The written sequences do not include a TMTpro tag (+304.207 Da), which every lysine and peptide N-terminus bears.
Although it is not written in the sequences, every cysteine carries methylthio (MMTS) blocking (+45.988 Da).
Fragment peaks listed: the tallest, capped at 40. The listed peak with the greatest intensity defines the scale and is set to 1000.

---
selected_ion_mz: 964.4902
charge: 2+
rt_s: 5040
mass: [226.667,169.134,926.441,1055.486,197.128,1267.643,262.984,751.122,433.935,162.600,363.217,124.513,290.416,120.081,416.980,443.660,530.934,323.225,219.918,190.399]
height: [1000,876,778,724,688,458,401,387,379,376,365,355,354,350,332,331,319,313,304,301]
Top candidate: DVYEDELVPVFEAV
ID confidence: 0.60
Could also be: none
Observed mass: 1926.966 Da
Fragment ions:
  926.441 b5
  1055.486 b6
  1267.643 b8
  120.081 imm(F)

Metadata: Sampled organism(s): Homo sapiens. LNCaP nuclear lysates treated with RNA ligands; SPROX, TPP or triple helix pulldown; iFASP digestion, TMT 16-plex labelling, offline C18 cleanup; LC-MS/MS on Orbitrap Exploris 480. Conditions of this sample: strain: LNCaP; material: nuclear lysate. Cleavage enzyme: trypsin. Instrument: Orbitrap Exploris 480, HCD.